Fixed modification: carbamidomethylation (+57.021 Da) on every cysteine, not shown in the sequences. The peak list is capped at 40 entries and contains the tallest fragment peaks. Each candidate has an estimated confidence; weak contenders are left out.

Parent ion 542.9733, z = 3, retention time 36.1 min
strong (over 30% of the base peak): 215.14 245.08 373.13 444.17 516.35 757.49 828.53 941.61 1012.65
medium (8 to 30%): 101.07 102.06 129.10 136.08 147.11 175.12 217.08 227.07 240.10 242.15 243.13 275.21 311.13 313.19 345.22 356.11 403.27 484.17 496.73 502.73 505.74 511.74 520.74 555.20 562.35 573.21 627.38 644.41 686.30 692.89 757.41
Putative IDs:
  IEDEQALAIQLQKK - 0.99
PTMs: none; Chemical formula: C71H123N19O24; Matched intensity: 79%; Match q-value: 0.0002; From protein: Myosin-4 (MYH4, Q9Y623); Residues: 1098-1111; Protein's organism: Homo sapiens
Labelled peaks: imm. Q (101.07); imm. E (102.06); y1-H2O (129.10); y1 (147.11); a2 (215.14); int. ED-CO (217.08); int. ED-H2O (227.07); int. IQ (242.15); b2 (243.13); int. ED (245.08); y2 (275.21); int. QAL (313.19); int. DEQ (373.13); y3 (403.27); int. DEQA (444.17); y4 (516.35); y10-NH3++ (562.35); y5-NH3 (627.38); y5 (644.41); b6 (686.30); y12++ (692.89); y13++ (757.41); y6 (757.49); y7 (828.53); y8 (941.61); y9 (1012.65)

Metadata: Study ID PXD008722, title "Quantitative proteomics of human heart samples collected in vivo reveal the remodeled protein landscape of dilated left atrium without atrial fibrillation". Species of origin: Homo sapiens. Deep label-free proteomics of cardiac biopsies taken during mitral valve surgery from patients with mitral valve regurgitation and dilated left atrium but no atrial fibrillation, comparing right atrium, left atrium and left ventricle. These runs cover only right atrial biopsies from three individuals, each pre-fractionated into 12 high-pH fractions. The sample: material: right atrium biopsy; clinical group: mitral valve regurgitation; fraction: 3. The protein sample was treated with trypsin for digestion. Fragment spectra were generated by HCD and measured on Q Exactive.